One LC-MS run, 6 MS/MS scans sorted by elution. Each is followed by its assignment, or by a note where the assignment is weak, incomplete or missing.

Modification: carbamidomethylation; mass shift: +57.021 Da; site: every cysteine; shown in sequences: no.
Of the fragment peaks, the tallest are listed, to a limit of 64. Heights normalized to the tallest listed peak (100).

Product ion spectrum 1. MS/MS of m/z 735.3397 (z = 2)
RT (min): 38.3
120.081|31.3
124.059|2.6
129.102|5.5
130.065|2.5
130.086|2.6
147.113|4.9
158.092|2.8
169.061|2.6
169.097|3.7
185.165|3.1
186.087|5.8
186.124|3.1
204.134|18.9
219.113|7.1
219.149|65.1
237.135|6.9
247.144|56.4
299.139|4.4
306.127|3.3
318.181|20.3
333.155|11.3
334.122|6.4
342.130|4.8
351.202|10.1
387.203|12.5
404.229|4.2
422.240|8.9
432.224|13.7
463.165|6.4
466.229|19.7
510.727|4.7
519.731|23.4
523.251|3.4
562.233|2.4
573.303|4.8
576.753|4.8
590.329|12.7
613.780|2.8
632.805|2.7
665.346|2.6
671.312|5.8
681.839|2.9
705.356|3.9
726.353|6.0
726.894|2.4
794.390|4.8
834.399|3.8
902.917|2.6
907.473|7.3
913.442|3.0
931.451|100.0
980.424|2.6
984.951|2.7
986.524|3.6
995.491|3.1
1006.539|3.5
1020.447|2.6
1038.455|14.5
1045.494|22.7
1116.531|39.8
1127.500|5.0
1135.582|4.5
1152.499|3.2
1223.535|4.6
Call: VFANP(+15.99)EDCVAFGK, 70%
Matched peaks:
120.081|31.3 "immonium F"
124.059|2.6 "unassigned"
129.102|5.5 "y1-H2O"
130.065|2.5 "unassigned"
130.086|2.6 "y1-NH3"
147.113|4.9 "y1"
158.092|2.8 "int. AN-CO"
169.061|2.6 "unassigned"
169.097|3.7 "unassigned"
185.165|3.1 "unassigned"
186.087|5.8 "int. AN"
186.124|3.1 "y2-H2O"
204.134|18.9 "y2"
219.113|7.1 "int. FA"
219.149|65.1 "a2"
237.135|6.9 "unassigned"
247.144|56.4 "b2"
299.139|4.4 "unassigned"
306.127|3.3 "unassigned"
318.181|20.3 "b3"
333.155|11.3 "int. FAN"
334.122|6.4 "unassigned"
342.130|4.8 "unassigned"
351.202|10.1 "y3"
387.203|12.5 "unassigned"
404.229|4.2 "y4-H2O"
422.240|8.9 "y4"
432.224|13.7 "b4"
463.165|6.4 "unassigned"
466.229|19.7 "unassigned"
510.727|4.7 "y9-H2O++"
519.731|23.4 "y9++"
523.251|3.4 "unassigned"
562.233|2.4 "unassigned"
573.303|4.8 "unassigned"
576.753|4.8 "y10++"
590.329|12.7 "unassigned"
613.780|2.8 "unassigned"
632.805|2.7 "unassigned"
665.346|2.6 "unassigned"
671.312|5.8 "unassigned"
681.839|2.9 "unassigned"
705.356|3.9 "unassigned"
726.353|6.0 "unassigned"
726.894|2.4 "unassigned"
794.390|4.8 "unassigned"
834.399|3.8 "unassigned"
902.917|2.6 "unassigned"
907.473|7.3 "unassigned"
913.442|3.0 "unassigned"
931.451|100.0 "unassigned"
980.424|2.6 "unassigned"
984.951|2.7 "unassigned"
986.524|3.6 "unassigned"
995.491|3.1 "unassigned"
1006.539|3.5 "unassigned"
1020.447|2.6 "y9-H2O"
1038.455|14.5 "y9"
1045.494|22.7 "unassigned"
1116.531|39.8 "unassigned"
1127.500|5.0 "unassigned"
1135.582|4.5 "unassigned"
1152.499|3.2 "y10"
1223.535|4.6 "y11"

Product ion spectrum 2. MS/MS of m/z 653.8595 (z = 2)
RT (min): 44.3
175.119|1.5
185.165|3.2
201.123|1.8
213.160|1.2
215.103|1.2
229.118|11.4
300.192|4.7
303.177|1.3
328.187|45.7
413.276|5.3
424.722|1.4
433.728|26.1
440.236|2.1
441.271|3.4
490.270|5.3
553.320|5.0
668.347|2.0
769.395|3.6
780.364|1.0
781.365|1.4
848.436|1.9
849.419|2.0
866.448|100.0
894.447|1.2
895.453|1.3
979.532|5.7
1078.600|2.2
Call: LDVIPTDIHQR, 99%
Calculated mass: 1305.7041 Da
Explained intensity: 98%
Bonds covered: 9 of 10
Order taken from the database: L1-D2
Matched peaks:
175.119|1.5 "y1"
185.165|3.2 "int. VI-CO"
201.123|1.8 "a2"
213.160|1.2 "int. VI"
215.103|1.2 "int. DV"
229.118|11.4 "b2"
300.192|4.7 "a3"
303.177|1.3 "y2"
328.187|45.7 "b3"
413.276|5.3 "a4"
424.722|1.4 "y7-H2O++"
433.728|26.1 "y7++"
440.236|2.1 "y3"
441.271|3.4 "b4"
490.270|5.3 "y8++"
553.320|5.0 "y4"
668.347|2.0 "y5"
769.395|3.6 "y6"
780.364|1.0 "unassigned"
781.365|1.4 "unassigned"
848.436|1.9 "y7-H2O"
849.419|2.0 "y7-NH3"
866.448|100.0 "y7"
894.447|1.2 "unassigned"
895.453|1.3 "unassigned"
979.532|5.7 "y8"
1078.600|2.2 "y9"

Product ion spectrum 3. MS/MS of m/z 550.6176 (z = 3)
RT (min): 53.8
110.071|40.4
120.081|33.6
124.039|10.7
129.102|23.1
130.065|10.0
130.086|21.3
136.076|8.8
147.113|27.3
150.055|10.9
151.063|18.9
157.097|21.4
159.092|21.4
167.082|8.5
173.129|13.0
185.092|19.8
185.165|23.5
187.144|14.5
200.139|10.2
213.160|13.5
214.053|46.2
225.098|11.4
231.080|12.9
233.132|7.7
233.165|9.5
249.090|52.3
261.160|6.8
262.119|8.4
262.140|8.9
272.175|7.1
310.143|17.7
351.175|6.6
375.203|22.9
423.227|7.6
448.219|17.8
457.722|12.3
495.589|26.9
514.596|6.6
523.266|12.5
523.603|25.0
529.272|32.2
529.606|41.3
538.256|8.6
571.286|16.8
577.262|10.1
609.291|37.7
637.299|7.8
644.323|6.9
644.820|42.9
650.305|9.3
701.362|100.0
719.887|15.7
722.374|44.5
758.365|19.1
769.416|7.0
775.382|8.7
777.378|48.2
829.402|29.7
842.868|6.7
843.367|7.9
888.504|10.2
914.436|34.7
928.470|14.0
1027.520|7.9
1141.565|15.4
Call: HM(+15.99)VFLGGAVLADIM(+31.99)K, 85%; alternatively H(+15.99)MVFLGGAVLADIM(+31.99)K, 5%
Too few site-determining ions to place the modification firmly.
Calculated mass: 1648.8317 Da
Explained intensity: 29%
Bonds covered: 10 of 14
Order taken from the database: H1-L5
Matched peaks for the first candidate:
110.071|40.4 "immonium H"
120.081|33.6 "immonium F"
124.039|10.7 "unassigned"
129.102|23.1 "y1-H2O"
130.065|10.0 "unassigned"
130.086|21.3 "y1-NH3"
136.076|8.8 "unassigned"
147.113|27.3 "y1"
150.055|10.9 "unassigned"
151.063|18.9 "unassigned"
157.097|21.4 "unassigned"
159.092|21.4 "unassigned"
167.082|8.5 "unassigned"
173.129|13.0 "unassigned"
185.092|19.8 "unassigned"
185.165|23.5 "unassigned"
187.144|14.5 "unassigned"
200.139|10.2 "unassigned"
213.160|13.5 "unassigned"
214.053|46.2 "unassigned"
225.098|11.4 "unassigned"
231.080|12.9 "unassigned"
233.132|7.7 "unassigned"
233.165|9.5 "unassigned"
249.090|52.3 "unassigned"
261.160|6.8 "unassigned"
262.119|8.4 "unassigned"
262.140|8.9 "unassigned"
272.175|7.1 "unassigned"
310.143|17.7 "y2"
351.175|6.6 "b6++"
375.203|22.9 "int. FLGG"
423.227|7.6 "y3"
448.219|17.8 "unassigned"
457.722|12.3 "unassigned"
495.589|26.9 "unassigned"
514.596|6.6 "unassigned"
523.266|12.5 "unassigned"
523.603|25.0 "unassigned"
529.272|32.2 "unassigned"
529.606|41.3 "unassigned"
538.256|8.6 "y4"
571.286|16.8 "unassigned"
577.262|10.1 "unassigned"
609.291|37.7 "y5"
637.299|7.8 "unassigned"
644.323|6.9 "b5"
644.820|42.9 "unassigned"
650.305|9.3 "unassigned"
701.362|100.0 "unassigned"
719.887|15.7 "unassigned"
722.374|44.5 "y6"
758.365|19.1 "b7"
769.416|7.0 "unassigned"
775.382|8.7 "unassigned"
777.378|48.2 "unassigned"
829.402|29.7 "b8"
842.868|6.7 "unassigned"
843.367|7.9 "unassigned"
888.504|10.2 "unassigned"
914.436|34.7 "unassigned"
928.470|14.0 "b9"
1027.520|7.9 "unassigned"
1141.565|15.4 "unassigned"

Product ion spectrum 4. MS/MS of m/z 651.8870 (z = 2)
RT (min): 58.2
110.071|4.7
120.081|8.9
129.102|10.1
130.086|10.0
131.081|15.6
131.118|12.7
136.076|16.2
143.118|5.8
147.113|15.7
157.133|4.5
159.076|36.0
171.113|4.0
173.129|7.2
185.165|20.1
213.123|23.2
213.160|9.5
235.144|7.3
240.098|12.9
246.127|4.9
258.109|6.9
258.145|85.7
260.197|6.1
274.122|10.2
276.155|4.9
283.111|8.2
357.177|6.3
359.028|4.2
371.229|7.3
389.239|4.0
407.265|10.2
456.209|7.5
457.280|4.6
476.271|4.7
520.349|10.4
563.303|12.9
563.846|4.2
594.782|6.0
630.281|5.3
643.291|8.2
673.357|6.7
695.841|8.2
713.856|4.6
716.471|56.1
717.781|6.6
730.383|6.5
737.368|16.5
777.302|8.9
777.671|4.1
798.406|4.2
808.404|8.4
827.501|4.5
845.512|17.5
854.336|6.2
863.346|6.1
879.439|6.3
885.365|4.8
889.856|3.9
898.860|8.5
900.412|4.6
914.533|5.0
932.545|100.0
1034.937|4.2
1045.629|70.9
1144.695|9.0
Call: SAVLSEPVLFLK, 99%
Calculated mass: 1301.7595 Da
Explained intensity: 64%
Bonds covered: 9 of 11
Order taken from the database: S1-A2, P7-V8
Matched peaks:
110.071|4.7 "unassigned"
120.081|8.9 "immonium F"
129.102|10.1 "y1-H2O"
130.086|10.0 "y1-NH3"
131.081|15.6 "a2"
131.118|12.7 "unassigned"
136.076|16.2 "unassigned"
143.118|5.8 "int. AV-CO"
147.113|15.7 "y1"
157.133|4.5 "unassigned"
159.076|36.0 "b2"
171.113|4.0 "int. AV"
173.129|7.2 "unassigned"
185.165|20.1 "int. VL-CO"
213.123|23.2 "unassigned"
213.160|9.5 "int. VL"
235.144|7.3 "unassigned"
240.098|12.9 "unassigned"
246.127|4.9 "unassigned"
258.109|6.9 "unassigned"
258.145|85.7 "b3"
260.197|6.1 "y2"
274.122|10.2 "unassigned"
276.155|4.9 "unassigned"
283.111|8.2 "unassigned"
357.177|6.3 "unassigned"
359.028|4.2 "unassigned"
371.229|7.3 "b4"
389.239|4.0 "unassigned"
407.265|10.2 "y3"
456.209|7.5 "unassigned"
457.280|4.6 "int. PVLF"
476.271|4.7 "unassigned"
520.349|10.4 "y4"
563.303|12.9 "unassigned"
563.846|4.2 "y10-H2O++"
594.782|6.0 "unassigned"
630.281|5.3 "unassigned"
643.291|8.2 "unassigned"
673.357|6.7 "unassigned"
695.841|8.2 "unassigned"
713.856|4.6 "unassigned"
716.471|56.1 "y6"
717.781|6.6 "unassigned"
730.383|6.5 "unassigned"
737.368|16.5 "unassigned"
777.302|8.9 "unassigned"
777.671|4.1 "unassigned"
798.406|4.2 "unassigned"
808.404|8.4 "unassigned"
827.501|4.5 "y7-H2O"
845.512|17.5 "y7"
854.336|6.2 "unassigned"
863.346|6.1 "unassigned"
879.439|6.3 "unassigned"
885.365|4.8 "unassigned"
889.856|3.9 "unassigned"
898.860|8.5 "unassigned"
900.412|4.6 "unassigned"
914.533|5.0 "y8-H2O"
932.545|100.0 "y8"
1034.937|4.2 "unassigned"
1045.629|70.9 "y9"
1144.695|9.0 "y10"

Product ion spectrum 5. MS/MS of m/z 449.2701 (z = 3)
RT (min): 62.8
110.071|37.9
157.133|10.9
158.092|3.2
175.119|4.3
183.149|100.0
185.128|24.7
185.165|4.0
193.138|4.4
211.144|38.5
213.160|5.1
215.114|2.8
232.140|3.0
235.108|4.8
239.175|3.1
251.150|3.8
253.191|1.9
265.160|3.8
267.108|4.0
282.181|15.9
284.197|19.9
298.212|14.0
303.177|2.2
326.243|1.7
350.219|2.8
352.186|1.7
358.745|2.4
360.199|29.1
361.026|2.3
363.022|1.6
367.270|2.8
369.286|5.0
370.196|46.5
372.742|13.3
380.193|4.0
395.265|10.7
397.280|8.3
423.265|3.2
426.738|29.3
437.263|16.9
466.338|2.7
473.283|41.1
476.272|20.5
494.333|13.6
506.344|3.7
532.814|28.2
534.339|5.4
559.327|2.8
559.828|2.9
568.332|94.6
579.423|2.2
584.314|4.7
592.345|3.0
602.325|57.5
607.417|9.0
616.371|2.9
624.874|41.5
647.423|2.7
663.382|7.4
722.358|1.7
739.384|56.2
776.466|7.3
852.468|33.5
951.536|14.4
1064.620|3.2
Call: PLALVLHELGAGR, 99%
Calculated mass: 1344.7878 Da
Explained intensity: 93%
Bonds covered: 12 of 12
Order taken from the database: none
Matched peaks:
110.071|37.9 "immonium H"
157.133|10.9 "int. LA-CO"
158.092|3.2 "y1-NH3"
175.119|4.3 "y1"
183.149|100.0 "a2"
185.128|24.7 "int. LA"
185.165|4.0 "int. LV-CO"
193.138|4.4 "unassigned"
211.144|38.5 "b2"
213.160|5.1 "int. LV"
215.114|2.8 "y2-NH3"
232.140|3.0 "y2"
235.108|4.8 "unassigned"
239.175|3.1 "unassigned"
251.150|3.8 "int. LH"
253.191|1.9 "unassigned"
265.160|3.8 "unassigned"
267.108|4.0 "int. HE"
282.181|15.9 "b3"
284.197|19.9 "int. ALV"
298.212|14.0 "int. LAL"
303.177|2.2 "y3"
326.243|1.7 "int. LVL"
350.219|2.8 "int. VLH"
352.186|1.7 "unassigned"
358.745|2.4 "unassigned"
360.199|29.1 "y4"
361.026|2.3 "unassigned"
363.022|1.6 "unassigned"
367.270|2.8 "a4"
369.286|5.0 "unassigned"
370.196|46.5 "y7++"
372.742|13.3 "b7++"
380.193|4.0 "int. LHE"
395.265|10.7 "b4"
397.280|8.3 "int. LALV"
423.265|3.2 "unassigned"
426.738|29.3 "y8++"
437.263|16.9 "b8++"
466.338|2.7 "a5"
473.283|41.1 "y5"
476.272|20.5 "y9++"
494.333|13.6 "b5"
506.344|3.7 "unassigned"
532.814|28.2 "y10++"
534.339|5.4 "unassigned"
559.327|2.8 "y11-H2O++"
559.828|2.9 "y11-H2O++ M+1"
568.332|94.6 "y11++"
579.423|2.2 "a6"
584.314|4.7 "y6-H2O"
592.345|3.0 "unassigned"
602.325|57.5 "y6"
607.417|9.0 "b6"
616.371|2.9 "unassigned"
624.874|41.5 "y12++"
647.423|2.7 "unassigned"
663.382|7.4 "unassigned"
722.358|1.7 "y7-NH3"
739.384|56.2 "y7"
776.466|7.3 "unassigned"
852.468|33.5 "y8"
951.536|14.4 "y9"
1064.620|3.2 "y10"

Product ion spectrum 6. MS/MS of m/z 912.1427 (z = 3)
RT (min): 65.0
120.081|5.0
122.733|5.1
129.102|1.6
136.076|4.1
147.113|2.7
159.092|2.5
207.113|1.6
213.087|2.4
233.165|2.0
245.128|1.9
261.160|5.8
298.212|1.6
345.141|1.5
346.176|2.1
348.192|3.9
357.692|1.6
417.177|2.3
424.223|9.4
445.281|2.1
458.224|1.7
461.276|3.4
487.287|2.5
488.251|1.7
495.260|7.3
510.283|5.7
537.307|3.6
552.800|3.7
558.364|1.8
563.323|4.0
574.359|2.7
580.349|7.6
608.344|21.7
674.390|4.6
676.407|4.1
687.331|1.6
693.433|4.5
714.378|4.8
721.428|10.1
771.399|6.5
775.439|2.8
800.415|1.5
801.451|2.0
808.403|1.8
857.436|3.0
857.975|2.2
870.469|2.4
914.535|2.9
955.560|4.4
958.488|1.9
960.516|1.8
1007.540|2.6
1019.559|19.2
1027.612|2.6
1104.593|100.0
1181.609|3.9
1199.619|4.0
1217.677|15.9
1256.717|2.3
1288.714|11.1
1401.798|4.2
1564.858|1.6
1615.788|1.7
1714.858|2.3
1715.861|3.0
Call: LVSQLHFTSWPDFGVPFTPIGM(+15.99)LK via the M+1 peak, 80%; alternatively LVSQLHFTSWPDFGVPFTP(+15.99)IGMLK via the M+1 peak, 10%
Too few site-determining ions to place the modification firmly.
Matched peaks for the first candidate:
120.081|5.0 "immonium F"
122.733|5.1 "unassigned"
129.102|1.6 "y1-H2O"
136.076|4.1 "unassigned"
147.113|2.7 "y1"
159.092|2.5 "immonium W"
207.113|1.6 "unassigned"
213.087|2.4 "unassigned"
233.165|2.0 "unassigned"
245.128|1.9 "unassigned"
261.160|5.8 "unassigned"
298.212|1.6 "unassigned"
345.141|1.5 "unassigned"
346.176|2.1 "unassigned"
348.192|3.9 "unassigned"
357.692|1.6 "unassigned"
417.177|2.3 "unassigned"
424.223|9.4 "unassigned"
445.281|2.1 "unassigned"
458.224|1.7 "unassigned"
461.276|3.4 "unassigned"
487.287|2.5 "unassigned"
488.251|1.7 "unassigned"
495.260|7.3 "unassigned"
510.283|5.7 "y9++"
537.307|3.6 "unassigned"
552.800|3.7 "unassigned"
558.364|1.8 "unassigned"
563.323|4.0 "unassigned"
574.359|2.7 "unassigned"
580.349|7.6 "unassigned"
608.344|21.7 "unassigned"
674.390|4.6 "y6"
676.407|4.1 "unassigned"
687.331|1.6 "unassigned"
693.433|4.5 "unassigned"
714.378|4.8 "unassigned"
721.428|10.1 "unassigned"
771.399|6.5 "unassigned"
775.439|2.8 "y7"
800.415|1.5 "unassigned"
801.451|2.0 "unassigned"
808.403|1.8 "b14++"
857.436|3.0 "unassigned"
857.975|2.2 "unassigned"
870.469|2.4 "unassigned"
914.535|2.9 "unassigned"
955.560|4.4 "y9-CH4SO"
958.488|1.9 "unassigned"
960.516|1.8 "unassigned"
1007.540|2.6 "unassigned"
1019.559|19.2 "y9"
1027.612|2.6 "unassigned"
1104.593|100.0 "unassigned"
1181.609|3.9 "b10-H2O"
1199.619|4.0 "b10"
1217.677|15.9 "unassigned"
1256.717|2.3 "unassigned"
1288.714|11.1 "unassigned"
1401.798|4.2 "unassigned"
1564.858|1.6 "unassigned"
1615.788|1.7 "b14"
1714.858|2.3 "b15"
1715.861|3.0 "b15 M+1"

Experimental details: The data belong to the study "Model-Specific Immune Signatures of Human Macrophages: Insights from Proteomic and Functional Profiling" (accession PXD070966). The sample originates from Homo sapiens. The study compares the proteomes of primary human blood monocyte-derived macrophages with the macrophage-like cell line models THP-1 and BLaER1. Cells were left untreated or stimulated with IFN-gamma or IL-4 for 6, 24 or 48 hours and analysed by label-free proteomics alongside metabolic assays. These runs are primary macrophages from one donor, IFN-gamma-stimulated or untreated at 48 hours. The sample: material: PBMC-derived macrophages; treatment: IFN-gamma; dose: 10 ng/mL; time: 48 h; medium: RPMI-1640 with 5% human serum and M-CSF. The protease used was trypsin. Mass spectrometer Orbitrap Exploris 480, fragmentation HCD.